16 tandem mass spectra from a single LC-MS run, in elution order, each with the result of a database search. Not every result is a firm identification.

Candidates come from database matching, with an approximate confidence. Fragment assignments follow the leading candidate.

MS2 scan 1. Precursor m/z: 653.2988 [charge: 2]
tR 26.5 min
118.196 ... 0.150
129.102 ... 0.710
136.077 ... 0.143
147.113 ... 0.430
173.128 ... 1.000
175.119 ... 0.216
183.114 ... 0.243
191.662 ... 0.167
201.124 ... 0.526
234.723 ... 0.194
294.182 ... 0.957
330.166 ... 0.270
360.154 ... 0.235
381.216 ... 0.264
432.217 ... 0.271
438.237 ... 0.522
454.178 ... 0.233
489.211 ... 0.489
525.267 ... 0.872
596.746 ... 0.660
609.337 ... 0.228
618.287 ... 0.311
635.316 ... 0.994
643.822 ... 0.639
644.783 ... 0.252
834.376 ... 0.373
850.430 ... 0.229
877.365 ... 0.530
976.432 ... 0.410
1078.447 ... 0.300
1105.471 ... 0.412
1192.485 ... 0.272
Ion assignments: 173.128 is a2, 877.365 is y8, 201.124 is b2, 1105.471 is y10, 976.432 is y9, 432.217 is y4, 330.166 is b3, 644.783 is precursor-NH3²⁺, 183.114 is b2-H2O, 175.119 is y1
Candidate peptides:
- TVEVN(deam)NTDAEGR (30%)
- TVEVNN(deam)TDAEGR (25%)
- LSEVDIDDDER (25%)
Neutral mass: 1304.583 Da

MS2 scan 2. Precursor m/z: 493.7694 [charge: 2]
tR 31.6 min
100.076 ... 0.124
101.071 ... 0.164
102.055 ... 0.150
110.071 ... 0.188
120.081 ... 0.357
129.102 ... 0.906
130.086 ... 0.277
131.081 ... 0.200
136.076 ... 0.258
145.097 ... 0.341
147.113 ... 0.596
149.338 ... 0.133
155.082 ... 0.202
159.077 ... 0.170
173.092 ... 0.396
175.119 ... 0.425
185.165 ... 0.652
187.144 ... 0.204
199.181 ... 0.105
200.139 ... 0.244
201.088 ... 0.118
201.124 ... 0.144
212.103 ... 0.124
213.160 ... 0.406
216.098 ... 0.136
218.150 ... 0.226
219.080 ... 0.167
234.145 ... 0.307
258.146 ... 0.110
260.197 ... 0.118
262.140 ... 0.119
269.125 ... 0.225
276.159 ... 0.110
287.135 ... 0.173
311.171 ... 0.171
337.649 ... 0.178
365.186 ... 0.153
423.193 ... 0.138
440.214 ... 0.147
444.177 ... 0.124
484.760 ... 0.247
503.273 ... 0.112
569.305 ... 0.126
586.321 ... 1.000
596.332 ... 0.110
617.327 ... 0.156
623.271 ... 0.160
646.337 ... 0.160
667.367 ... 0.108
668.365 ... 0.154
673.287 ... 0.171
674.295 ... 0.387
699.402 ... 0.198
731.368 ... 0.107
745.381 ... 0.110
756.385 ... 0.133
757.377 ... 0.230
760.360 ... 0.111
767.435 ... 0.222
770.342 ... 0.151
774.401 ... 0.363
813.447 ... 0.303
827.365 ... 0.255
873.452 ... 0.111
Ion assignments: 586.321 is y5, 129.102 is y1-H2O, 147.113 is y1, 173.092 is b2, 145.097 is a2, 813.447 is y7, 130.086 is y1-NH3, 484.760 is precursor-NH3²⁺, 269.125 is b3-H2O, 155.082 is b2-H2O, 699.402 is y6, 287.135 is b3, 311.171 is internal PNV, 102.055 is imm(E), 440.214 is internal PNVE, 258.146 is y2-H2O, 276.159 is y2
Candidate peptides:
- ATNLPNVEK isolated at M+1 (99%)
Monoisotopic mass: 984.5240 Da
Neutral mass: 985.524 Da (M+1 peak)
Order not shown by the fragments: A1-T2, P5-V7

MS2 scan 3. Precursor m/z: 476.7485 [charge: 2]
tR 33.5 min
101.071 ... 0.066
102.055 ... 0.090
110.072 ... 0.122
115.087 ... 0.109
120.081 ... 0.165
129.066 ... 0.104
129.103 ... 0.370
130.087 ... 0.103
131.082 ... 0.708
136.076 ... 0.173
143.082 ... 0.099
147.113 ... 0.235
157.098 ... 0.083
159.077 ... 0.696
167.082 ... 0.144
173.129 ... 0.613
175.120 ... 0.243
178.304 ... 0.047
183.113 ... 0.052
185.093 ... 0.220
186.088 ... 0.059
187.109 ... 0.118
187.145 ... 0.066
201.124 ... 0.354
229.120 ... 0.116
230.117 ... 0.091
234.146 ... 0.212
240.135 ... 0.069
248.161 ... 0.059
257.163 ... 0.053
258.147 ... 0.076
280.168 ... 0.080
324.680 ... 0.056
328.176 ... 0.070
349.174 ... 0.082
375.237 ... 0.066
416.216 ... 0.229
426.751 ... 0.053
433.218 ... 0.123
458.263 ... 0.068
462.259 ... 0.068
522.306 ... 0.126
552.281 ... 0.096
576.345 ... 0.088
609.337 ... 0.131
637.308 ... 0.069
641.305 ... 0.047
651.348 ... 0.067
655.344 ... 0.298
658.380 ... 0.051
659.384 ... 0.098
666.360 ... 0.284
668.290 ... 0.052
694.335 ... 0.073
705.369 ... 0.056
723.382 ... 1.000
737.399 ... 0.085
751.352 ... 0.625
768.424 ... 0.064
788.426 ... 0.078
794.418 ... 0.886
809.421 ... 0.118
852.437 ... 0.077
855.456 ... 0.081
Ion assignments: 723.382 is y7, 794.418 is y8, 131.082 is a2, 159.077 is b2, 173.129 is internal TV-CO, 201.124 is internal TV, 666.360 is y6, 175.120 is y1, 120.081 is imm(F), 609.337 is y5, 522.306 is y4, 115.087 is internal AA-CO, 129.066 is internal AG, 143.082 is internal AA, 230.117 is b3, 101.071 is internal AG-CO, 375.237 is y3, 186.088 is internal AGG, 324.680 is y6-H2O²⁺, 705.369 is y7-H2O, 257.163 is y2-NH3, 183.113 is internal TV-H2O
Candidate peptides:
- SAAGGSFTVR (99%)
Monoisotopic mass: 951.4774 Da
Neutral mass: 951.482 Da
Peptide ends: one end was not made by the enzyme
Order not shown by the fragments: S1-A2, T8-V9

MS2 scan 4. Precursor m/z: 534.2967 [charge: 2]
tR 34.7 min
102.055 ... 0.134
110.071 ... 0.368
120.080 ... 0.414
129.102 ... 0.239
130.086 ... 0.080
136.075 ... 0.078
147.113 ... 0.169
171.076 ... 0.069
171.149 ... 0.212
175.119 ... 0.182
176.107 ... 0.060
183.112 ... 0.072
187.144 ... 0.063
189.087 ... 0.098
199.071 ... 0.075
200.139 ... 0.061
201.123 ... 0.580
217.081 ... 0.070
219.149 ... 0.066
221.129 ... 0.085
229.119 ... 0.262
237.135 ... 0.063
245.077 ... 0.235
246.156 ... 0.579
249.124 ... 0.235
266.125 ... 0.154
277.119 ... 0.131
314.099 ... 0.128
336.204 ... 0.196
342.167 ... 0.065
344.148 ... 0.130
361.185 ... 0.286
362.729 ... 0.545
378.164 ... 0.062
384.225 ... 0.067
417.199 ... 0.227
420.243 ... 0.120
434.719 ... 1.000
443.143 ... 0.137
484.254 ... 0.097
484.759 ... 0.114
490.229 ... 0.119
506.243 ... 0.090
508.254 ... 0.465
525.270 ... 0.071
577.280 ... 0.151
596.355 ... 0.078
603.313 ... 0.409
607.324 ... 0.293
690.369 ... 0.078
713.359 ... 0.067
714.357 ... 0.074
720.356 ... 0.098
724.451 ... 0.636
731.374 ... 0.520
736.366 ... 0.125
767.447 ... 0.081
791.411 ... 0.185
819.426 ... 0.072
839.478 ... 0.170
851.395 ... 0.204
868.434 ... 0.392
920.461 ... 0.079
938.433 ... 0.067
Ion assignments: 434.719 is y7²⁺, 731.374 is y6, 508.254 is internal HQLE, 603.313 is y5, 868.434 is y7, 110.071 is imm(H), 361.185 is y3, 171.149 is a2, 851.395 is y7-NH3, 336.204 is b3, 175.119 is y1, 102.055 is imm(E), 490.229 is y4, 484.759 is y8²⁺+i, 484.254 is y8²⁺, 714.357 is y6-H2O+i, 525.270 is precursor-NH3²⁺, 713.359 is y6-H2O
Candidate peptides:
- VVHQLEGER isolated at M+1 (90%)
Monoisotopic mass: 1065.5567 Da
Neutral mass: 1066.579 Da (M+1 peak)
Order not shown by the fragments: G7-E8

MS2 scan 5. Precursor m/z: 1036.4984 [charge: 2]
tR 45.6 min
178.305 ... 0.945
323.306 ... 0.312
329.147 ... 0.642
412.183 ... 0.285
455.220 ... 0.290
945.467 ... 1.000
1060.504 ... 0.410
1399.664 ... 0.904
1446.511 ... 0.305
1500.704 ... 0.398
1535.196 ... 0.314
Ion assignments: 945.467 is y9, 1399.664 is y13, 329.147 is b3, 1060.504 is y10, 1500.704 is y14
Candidate peptides:
- QAEIETPLEDPSTGDQVNK isolated at M+1 (90%)
Monoisotopic mass: 2069.9753 Da
Neutral mass: 2070.982 Da (M+1 peak)
Order not shown by the fragments: Q1-E3, I4-E5, P7-E9, P11-K19

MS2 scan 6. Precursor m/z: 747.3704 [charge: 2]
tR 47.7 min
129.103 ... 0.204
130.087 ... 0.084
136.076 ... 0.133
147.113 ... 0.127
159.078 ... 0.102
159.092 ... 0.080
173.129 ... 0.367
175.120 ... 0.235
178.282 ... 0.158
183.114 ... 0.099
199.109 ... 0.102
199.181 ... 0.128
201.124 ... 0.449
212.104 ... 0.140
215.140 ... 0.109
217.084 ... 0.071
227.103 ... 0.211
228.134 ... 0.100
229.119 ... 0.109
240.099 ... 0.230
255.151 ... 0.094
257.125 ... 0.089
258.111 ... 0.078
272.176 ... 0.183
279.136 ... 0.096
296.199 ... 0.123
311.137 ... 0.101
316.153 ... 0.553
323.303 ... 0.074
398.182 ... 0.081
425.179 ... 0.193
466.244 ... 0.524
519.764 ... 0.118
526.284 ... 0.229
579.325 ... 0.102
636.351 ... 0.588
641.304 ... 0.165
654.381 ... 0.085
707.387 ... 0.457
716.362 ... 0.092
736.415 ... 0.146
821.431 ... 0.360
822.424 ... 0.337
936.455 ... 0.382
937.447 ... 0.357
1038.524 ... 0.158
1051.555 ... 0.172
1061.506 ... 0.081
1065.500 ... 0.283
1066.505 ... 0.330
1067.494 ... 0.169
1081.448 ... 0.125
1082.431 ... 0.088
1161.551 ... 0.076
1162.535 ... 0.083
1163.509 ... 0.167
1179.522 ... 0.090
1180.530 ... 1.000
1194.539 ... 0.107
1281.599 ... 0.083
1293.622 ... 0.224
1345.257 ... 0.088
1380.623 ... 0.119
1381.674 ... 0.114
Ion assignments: 1180.530 is y11, 636.351 is y6, 316.153 is internal SIN(deam), 466.244 is y4, 707.387 is y7, 201.124 is b2, 936.455 is y9, 173.129 is a2, 821.431 is y8, 1066.505 is y10+i, 1065.500 is y10, 175.120 is y1, 1293.622 is y12, 1163.509 is y11-NH3, 136.076 is imm(Y), 296.199 is b3-H2O, 229.119 is internal IN(deam), 579.325 is y5, 228.134 is internal GIG, 183.114 is b2-H2O
Candidate peptides:
- LSIN(deam)EDNAGIGYAR (99%)
Monoisotopic mass: 1492.7158 Da
Neutral mass: 1492.726 Da
Order not shown by the fragments: L1-S2, G11-A13

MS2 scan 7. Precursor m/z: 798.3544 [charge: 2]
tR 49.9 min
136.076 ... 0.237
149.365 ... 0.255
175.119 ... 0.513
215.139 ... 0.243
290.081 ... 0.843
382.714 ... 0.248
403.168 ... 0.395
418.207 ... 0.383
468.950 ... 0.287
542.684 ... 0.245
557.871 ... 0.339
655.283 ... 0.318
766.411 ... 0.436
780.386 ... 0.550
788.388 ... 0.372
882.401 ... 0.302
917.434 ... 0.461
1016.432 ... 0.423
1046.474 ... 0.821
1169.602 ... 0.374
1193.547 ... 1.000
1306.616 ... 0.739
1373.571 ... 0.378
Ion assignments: 1193.547 is y10, 290.081 is b2, 1046.474 is y9, 1306.616 is y11, 175.119 is y1, 917.434 is y8, 403.168 is b3, 418.207 is y4, 788.388 is y7
Candidate peptides:
- C(cam)ELFEEQ(deam)QIGGER (55%)
- C(cam)ELFEEQQ(deam)IGGER (40%)
Neutral mass: 1594.694 Da

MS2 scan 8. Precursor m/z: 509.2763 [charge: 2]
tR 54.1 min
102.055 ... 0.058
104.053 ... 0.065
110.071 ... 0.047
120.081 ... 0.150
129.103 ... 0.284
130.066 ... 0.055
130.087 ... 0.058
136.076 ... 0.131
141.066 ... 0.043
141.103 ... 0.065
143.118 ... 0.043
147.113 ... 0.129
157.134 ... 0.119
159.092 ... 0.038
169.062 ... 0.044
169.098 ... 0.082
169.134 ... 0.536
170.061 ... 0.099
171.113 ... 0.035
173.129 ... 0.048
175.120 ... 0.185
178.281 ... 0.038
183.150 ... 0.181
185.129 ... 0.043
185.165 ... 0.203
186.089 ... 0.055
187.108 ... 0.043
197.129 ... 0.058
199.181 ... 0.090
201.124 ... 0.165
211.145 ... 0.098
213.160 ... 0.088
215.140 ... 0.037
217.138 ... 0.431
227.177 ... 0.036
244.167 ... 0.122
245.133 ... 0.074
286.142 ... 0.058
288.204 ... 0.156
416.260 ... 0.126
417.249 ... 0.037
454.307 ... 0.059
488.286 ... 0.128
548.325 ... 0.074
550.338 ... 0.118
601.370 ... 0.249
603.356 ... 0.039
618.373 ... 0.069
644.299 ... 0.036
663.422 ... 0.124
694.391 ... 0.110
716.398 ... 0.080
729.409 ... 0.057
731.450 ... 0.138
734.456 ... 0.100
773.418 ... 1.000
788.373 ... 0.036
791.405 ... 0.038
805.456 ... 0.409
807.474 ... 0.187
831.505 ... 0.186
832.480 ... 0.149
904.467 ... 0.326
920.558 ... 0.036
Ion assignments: 773.418 is y7, 217.138 is a2, 904.467 is y8, 601.370 is y5, 175.120 is y1, 288.204 is y2, 488.286 is y4, 716.398 is y6, 245.133 is b2, 104.053 is imm(M), 286.142 is internal GDL, 417.249 is y3
Candidate peptides:
- LMGDLAQ(deam)LR (98%)
Monoisotopic mass: 1016.5325 Da
Neutral mass: 1016.538 Da
Order not shown by the fragments: none

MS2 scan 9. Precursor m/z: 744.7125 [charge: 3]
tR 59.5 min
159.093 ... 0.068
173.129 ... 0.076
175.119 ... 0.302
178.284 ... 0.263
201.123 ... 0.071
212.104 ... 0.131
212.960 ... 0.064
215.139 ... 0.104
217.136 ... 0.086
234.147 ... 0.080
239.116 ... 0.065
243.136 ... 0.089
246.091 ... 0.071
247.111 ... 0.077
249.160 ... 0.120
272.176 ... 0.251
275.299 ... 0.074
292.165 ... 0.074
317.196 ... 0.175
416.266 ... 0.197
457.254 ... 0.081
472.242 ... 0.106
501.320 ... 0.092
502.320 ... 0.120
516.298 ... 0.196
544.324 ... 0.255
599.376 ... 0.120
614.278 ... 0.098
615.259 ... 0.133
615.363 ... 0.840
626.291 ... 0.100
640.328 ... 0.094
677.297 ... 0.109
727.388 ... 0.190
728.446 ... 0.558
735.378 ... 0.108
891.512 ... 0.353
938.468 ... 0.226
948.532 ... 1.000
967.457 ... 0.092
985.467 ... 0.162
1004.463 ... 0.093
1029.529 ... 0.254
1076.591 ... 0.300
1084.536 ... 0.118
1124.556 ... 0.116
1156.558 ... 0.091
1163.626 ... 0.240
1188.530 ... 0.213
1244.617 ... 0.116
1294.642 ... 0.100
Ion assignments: 948.532 is y9, 615.363 is y6, 728.446 is y7, 891.512 is y8, 175.119 is y1, 1076.591 is y10, 544.324 is y5, 1163.626 is y11, 938.468 is b9, 416.266 is y4, 317.196 is y3, 985.467 is b19-NH3²⁺, 615.259 is internal PNMSQG, 212.104 is internal PN, 472.242 is b4, 640.328 is b6, 246.091 is internal NM
Candidate peptides:
- IKDDPASPNMSQGYLAQVAAR (99%)
Monoisotopic mass: 2231.1005 Da
Neutral mass: 2231.116 Da
Peptide ends: one end was not made by the enzyme
Order not shown by the fragments: I1-D4, P5-A6, S7-N9

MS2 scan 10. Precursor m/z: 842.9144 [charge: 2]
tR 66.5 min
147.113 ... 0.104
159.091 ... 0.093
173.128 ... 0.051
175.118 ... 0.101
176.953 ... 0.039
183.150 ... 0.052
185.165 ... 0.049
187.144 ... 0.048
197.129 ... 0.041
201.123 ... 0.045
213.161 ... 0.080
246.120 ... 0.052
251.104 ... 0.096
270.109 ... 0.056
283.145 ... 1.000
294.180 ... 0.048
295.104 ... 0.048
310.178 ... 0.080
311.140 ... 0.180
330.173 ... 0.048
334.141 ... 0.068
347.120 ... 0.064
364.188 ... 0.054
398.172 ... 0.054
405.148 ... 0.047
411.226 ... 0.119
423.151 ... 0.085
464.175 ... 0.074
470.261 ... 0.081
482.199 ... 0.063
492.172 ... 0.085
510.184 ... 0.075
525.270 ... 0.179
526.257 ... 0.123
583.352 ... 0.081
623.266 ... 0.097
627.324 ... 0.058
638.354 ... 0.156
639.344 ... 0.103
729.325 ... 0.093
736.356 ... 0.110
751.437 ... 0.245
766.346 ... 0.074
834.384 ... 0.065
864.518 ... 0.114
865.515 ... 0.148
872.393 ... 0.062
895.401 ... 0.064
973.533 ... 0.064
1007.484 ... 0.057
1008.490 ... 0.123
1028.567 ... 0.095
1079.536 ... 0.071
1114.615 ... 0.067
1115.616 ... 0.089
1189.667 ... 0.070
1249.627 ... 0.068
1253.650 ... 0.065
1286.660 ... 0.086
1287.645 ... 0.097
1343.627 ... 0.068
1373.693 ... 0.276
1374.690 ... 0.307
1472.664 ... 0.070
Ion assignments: nothing assigned
Candidate peptides: unassigned
Neutral mass: 1683.814 Da

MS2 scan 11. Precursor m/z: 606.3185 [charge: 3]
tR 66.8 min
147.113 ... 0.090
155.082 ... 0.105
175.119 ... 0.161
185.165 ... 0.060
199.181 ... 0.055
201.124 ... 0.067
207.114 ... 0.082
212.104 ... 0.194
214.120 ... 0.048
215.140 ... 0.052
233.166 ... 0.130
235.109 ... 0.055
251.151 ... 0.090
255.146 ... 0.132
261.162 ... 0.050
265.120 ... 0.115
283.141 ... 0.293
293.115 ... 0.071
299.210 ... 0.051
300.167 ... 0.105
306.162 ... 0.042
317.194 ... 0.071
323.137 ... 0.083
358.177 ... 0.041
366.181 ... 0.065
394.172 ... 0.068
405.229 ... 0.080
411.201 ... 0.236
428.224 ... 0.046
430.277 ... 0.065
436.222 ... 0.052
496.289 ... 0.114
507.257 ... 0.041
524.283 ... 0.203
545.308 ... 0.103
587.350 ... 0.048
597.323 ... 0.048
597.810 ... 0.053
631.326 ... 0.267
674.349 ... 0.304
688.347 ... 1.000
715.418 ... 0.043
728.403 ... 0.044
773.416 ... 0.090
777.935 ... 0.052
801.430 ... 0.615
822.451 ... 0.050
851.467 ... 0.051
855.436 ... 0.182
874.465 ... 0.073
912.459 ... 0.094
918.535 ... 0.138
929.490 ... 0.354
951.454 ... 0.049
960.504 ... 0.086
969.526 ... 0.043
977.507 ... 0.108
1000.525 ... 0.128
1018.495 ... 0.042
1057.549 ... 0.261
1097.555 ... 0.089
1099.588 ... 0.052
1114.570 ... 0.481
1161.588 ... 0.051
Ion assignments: 674.349 is y6, 175.119 is y1, 300.167 is y3-NH3, 545.308 is y5, 773.416 is y7, 874.465 is y8, 317.194 is y3, 430.277 is y4, 1161.588 is y11, 214.120 is b3
Candidate peptides:
- GVGIISEGTETVEDIAAR (90%)
Monoisotopic mass: 1815.9214 Da
Neutral mass: 1815.934 Da
Order not shown by the fragments: G1-G3, I4-E7, G8-E10

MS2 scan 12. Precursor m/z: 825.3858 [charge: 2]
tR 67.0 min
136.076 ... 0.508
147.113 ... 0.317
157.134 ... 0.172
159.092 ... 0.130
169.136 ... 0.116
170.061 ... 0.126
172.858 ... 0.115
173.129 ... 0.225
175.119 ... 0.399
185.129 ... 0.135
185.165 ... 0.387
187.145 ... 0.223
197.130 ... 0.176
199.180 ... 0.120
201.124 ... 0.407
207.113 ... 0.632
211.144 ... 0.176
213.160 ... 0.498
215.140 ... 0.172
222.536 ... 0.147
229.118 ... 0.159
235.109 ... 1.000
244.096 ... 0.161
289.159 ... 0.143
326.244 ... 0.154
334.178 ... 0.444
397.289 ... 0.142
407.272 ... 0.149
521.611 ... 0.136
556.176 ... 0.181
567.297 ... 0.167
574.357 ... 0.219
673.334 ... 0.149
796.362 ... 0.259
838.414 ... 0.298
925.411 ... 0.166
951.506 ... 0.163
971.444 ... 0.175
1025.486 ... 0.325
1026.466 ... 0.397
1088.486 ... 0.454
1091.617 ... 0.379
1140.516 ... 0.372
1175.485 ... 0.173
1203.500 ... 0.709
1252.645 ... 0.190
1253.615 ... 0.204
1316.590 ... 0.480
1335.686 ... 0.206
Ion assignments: 235.109 is b2, 1203.500 is y9, 207.113 is a2, 136.076 is imm(Y), 1316.590 is y10, 1088.486 is y8, 334.178 is b3, 147.113 is y1, 796.362 is y6, 567.297 is y4, 925.411 is y7, 407.272 is y3
Candidate peptides:
- SFVIDYENN(deam)C(cam)FLK (55%)
- SFVIDYEN(deam)NC(cam)FLK (40%)
Neutral mass: 1648.757 Da

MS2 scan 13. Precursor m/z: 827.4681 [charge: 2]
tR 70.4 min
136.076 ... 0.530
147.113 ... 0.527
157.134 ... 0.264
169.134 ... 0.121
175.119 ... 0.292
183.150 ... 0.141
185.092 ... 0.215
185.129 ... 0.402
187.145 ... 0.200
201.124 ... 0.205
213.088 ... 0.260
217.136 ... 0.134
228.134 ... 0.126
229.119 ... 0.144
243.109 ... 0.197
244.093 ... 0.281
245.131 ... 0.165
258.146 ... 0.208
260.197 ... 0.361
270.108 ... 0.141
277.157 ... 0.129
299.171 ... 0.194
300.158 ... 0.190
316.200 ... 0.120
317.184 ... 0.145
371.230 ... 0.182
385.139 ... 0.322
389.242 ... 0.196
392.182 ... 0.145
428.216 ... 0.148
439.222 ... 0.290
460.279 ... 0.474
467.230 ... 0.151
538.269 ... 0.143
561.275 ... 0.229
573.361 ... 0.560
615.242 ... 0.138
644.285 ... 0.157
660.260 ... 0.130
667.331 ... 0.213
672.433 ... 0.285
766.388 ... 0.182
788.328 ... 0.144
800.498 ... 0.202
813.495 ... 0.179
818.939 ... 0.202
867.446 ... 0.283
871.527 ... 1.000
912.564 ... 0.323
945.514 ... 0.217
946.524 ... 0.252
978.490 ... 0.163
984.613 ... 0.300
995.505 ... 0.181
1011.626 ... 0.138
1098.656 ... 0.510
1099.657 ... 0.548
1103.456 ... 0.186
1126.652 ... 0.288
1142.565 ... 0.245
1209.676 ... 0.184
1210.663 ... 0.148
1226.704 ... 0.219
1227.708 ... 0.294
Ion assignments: 871.527 is y8, 573.361 is y5, 1099.657 is y10+i, 147.113 is y1, 1098.656 is y10, 460.279 is y4, 185.129 is b2, 260.197 is y2, 984.613 is y9, 1227.708 is y11+i, 672.433 is y6, 244.093 is internal N(deam)Q, 157.134 is a2, 1226.704 is y11, 800.498 is y7, 243.109 is internal QN, 389.242 is y3, 299.171 is internal NIA, 300.158 is b3, 1209.676 is y11-NH3, 371.230 is y3-H2O, 428.216 is b4, 538.269 is b5-H2O, 228.134 is internal NI
Candidate peptides:
- LAN(deam)QQNIAQVLAELK (90%)
- LANQ(deam)QNIAQVLAELK (5%)
Monoisotopic mass: 1652.9097 Da
Neutral mass: 1652.922 Da
Order not shown by the fragments: L1-A2

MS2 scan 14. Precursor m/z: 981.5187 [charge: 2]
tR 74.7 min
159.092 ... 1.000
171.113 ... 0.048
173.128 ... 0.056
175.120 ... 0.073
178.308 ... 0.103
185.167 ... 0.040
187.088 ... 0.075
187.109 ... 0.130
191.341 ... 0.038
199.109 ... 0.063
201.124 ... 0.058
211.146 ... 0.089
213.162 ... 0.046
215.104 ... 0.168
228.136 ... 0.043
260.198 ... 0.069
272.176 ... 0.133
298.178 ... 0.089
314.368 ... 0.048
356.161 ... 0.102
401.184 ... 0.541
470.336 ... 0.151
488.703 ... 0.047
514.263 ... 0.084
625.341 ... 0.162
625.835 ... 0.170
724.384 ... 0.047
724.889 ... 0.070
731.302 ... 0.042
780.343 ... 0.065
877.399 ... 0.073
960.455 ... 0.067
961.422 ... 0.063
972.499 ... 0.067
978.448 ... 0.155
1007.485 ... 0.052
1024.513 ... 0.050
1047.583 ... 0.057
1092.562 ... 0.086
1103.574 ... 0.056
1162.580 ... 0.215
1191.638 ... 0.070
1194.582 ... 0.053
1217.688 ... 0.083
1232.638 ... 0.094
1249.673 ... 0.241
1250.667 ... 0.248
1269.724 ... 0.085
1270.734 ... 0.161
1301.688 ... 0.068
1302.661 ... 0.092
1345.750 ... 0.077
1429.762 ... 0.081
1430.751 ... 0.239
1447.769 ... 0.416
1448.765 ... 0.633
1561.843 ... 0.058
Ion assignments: 159.092 is imm(W), 1448.765 is y13, 401.184 is b3, 1250.667 is y11, 1430.751 is y13-H2O, 625.835 is y11²⁺, 215.104 is b2, 470.336 is y4, 187.109 is a2, 1232.638 is y11-H2O, 211.146 is internal LP, 514.263 is b4, 724.889 is y13²⁺, 260.198 is y2, 972.499 is precursor-H2O²⁺, 199.109 is internal PT, 1561.843 is y14, 171.113 is internal PT-CO
Candidate peptides:
- DVWLPTPSWGN(deam)HTPILK (40%)
- DVWLPTPSWGNHTPILK isolated at M+1 (30%)
Neutral mass: 1961.023 Da

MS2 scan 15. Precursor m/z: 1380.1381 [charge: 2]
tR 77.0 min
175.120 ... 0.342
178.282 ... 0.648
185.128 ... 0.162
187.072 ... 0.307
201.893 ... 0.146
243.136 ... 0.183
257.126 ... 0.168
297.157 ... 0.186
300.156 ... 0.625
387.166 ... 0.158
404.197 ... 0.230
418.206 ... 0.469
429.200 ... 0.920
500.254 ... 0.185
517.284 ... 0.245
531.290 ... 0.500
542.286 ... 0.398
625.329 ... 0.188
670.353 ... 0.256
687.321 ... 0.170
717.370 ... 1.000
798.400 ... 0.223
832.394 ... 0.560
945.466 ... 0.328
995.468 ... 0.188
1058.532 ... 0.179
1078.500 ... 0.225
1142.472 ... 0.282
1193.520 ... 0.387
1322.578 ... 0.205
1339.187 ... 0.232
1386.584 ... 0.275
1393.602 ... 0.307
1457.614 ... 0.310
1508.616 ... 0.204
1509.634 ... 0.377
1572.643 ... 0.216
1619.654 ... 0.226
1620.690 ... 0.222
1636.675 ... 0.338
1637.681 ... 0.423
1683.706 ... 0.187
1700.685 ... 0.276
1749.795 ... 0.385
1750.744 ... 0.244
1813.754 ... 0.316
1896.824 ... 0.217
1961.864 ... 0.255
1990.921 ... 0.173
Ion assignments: 717.370 is y5, 832.394 is y6, 531.290 is y4, 418.206 is y3, 175.120 is y1, 404.197 is internal QQF, 995.468 is y7
Candidate peptides:
- DSLELQQFIQDAEDMYDWLNER isolated at M+1 (60%)
- DSLELQ(deam)QFIQDAEDMYDWLNER (25%)
Neutral mass: 2758.262 Da (M+1 peak)

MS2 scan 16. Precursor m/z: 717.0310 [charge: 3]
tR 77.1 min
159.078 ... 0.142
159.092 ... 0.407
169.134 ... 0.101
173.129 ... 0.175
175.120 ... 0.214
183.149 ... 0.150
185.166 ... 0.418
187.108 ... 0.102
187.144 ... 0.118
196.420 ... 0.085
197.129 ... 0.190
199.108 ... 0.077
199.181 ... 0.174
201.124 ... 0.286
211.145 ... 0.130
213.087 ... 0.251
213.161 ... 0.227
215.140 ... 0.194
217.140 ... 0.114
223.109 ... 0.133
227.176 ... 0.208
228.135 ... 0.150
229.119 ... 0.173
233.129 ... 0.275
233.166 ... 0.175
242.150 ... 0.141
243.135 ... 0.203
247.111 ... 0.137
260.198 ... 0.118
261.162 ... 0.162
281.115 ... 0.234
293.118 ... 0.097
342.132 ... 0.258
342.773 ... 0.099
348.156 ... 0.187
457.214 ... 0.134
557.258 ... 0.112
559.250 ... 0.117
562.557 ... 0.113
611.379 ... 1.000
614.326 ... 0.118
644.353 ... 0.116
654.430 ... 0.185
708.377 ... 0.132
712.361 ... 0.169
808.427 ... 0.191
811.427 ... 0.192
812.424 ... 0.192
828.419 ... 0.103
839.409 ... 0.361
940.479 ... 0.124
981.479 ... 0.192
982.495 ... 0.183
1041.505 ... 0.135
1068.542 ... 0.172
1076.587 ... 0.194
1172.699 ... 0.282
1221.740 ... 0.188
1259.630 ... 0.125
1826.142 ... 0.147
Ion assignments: 839.409 is y7, 175.120 is y1, 812.424 is b7, 981.479 is y9, 1068.542 is b10, 183.149 is a2, 211.145 is b2, 940.479 is b9
Candidate peptides:
- LPELIDMGAQVAAGMAYLER isolated at M+1 (70%)
- LPELIDMGAQ(deam)VAAGMAYLER (10%)
Neutral mass: 2148.071 Da (M+1 peak)

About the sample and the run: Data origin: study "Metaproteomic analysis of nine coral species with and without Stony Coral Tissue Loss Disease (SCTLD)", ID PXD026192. Experimental condition: organism: Diploria labyrinthiformis; material: coral nubbin (tissue with skeleton). Cleavage enzyme: trypsin. Mass spectrometer used: Orbitrap Fusion Lumos.